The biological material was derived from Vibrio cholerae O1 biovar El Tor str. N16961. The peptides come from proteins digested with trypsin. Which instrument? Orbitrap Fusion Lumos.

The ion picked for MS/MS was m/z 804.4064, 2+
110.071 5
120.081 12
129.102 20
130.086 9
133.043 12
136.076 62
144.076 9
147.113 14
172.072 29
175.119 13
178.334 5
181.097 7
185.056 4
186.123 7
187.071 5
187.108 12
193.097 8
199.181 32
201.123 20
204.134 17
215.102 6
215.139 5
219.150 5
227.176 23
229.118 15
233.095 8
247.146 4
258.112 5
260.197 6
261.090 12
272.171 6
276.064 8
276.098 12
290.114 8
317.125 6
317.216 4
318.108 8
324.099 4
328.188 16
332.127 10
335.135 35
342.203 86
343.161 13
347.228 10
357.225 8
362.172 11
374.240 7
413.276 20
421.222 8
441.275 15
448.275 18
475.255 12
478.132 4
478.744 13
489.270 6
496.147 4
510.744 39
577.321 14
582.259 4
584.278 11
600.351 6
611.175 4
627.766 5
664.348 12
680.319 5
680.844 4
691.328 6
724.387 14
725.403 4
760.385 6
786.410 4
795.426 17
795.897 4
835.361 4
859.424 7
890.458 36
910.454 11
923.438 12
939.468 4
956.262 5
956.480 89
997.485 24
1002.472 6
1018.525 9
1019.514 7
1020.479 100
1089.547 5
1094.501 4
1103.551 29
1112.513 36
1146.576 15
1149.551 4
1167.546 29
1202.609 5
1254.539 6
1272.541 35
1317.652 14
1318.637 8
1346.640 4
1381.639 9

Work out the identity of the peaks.
mz,ion
175.119,y1 +R
421.222,y3 +M(+15.99)V
664.348,y5 +KD
1020.479,y9
510.744,y9(2+)
1167.546,y10 +F
584.278,y10(2+)
1381.639,y12 +DV
691.328,y12(2+)
227.176,b2 +II
342.203,b3 +D
441.275,b4 +V
357.225,y3-CH4SO
600.351,y5-CH4SO
859.424,y8-CH4SO
956.480,y9-CH4SO
1002.472,y9-H2O
478.744,y9-CH4SO(2+)
1103.551,y10-CH4SO
1149.551,y10-H2O
1317.652,y12-CH4SO
199.181,a2
413.276,a4
795.897,prec-NH3(2+)
328.188,internal-IDV
362.172,internal-DVF
475.255,internal-IDVF
120.081,Imm-F

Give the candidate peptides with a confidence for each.
#1 IIDVFPGSDKDM(+15.99)VR: 99%
Probably mixed in: NGYC(+57.02)DSDAFETSLK (2+), giving y1 147.113, b2 172.072, y2 260.197, b3 335.135, y3 347.228, y4 448.275, y5 577.321, y6 724.387, y7 795.426, y8 910.454, y9 997.485, y10 1112.513, y11 1272.541